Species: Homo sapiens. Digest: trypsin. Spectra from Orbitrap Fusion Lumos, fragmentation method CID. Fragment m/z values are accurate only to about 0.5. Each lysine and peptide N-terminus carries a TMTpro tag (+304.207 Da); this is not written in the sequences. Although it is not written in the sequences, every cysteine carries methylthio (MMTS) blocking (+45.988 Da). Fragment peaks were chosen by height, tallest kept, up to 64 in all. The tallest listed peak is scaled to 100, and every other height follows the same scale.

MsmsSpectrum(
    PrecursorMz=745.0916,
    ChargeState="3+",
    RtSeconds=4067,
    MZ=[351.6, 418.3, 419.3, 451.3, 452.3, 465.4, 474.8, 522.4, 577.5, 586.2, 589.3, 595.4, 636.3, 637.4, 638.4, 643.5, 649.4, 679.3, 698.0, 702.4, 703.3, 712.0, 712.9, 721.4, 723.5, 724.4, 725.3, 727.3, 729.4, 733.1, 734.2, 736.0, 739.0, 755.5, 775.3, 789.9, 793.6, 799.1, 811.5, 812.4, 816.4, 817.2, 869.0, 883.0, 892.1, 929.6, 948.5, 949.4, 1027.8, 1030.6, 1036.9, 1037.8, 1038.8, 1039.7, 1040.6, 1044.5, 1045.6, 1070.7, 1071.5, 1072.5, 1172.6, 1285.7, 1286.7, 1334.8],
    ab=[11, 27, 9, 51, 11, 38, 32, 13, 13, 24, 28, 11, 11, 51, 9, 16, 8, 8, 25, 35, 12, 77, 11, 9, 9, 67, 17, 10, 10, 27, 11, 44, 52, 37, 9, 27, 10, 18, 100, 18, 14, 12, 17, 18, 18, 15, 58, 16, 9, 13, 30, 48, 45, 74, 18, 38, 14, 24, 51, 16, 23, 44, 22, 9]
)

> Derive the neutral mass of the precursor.
The calculation (m/z − 1.00728) × 3 returns 2232.253 Da.

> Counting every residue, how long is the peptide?
Peptide length = 14 residues.

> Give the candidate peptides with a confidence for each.
GQVINLDQLHSSWK, 0.99

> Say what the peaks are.
811.5 is y4, 712.0 is b10^2, 724.4 is y3, 948.5 is y5, 739.0 is precursor-H2O^3, 637.4 is y2, 451.3 is y1, 1285.7 is b9, 465.4 is b6^2, 1044.5 is b7, 755.5 is b11^2, 702.4 is b4, 474.8 is y5^2, 589.3 is b3, 789.9 is b12-H2O^2, 1172.6 is b8, 1286.7 is b9 M+1, 812.4 is y4 M+1, 799.1 is b12^2, 883.0 is b13-H2O^2, 892.1 is b13^2, 725.3 is y3 M+1, 643.5 is b9^2, 949.4 is y5 M+1, 929.6 is b6, 1045.6 is b7 M+1, 816.4 is b5, 703.3 is b4 M+1, 595.4 is y7^2, 452.3 is y1 M+1, 638.4 is y2 M+1

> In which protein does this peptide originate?
Protein FAM91A1 (FAM91A1, Q658Y4), residues 299 to 312.

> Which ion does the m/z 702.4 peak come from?
At m/z 702.4 the ion is b4, which denotes the first 4 residues (GQVI), charge 1+.

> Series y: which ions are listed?
y1, y2, y3, y4, y5 and y7.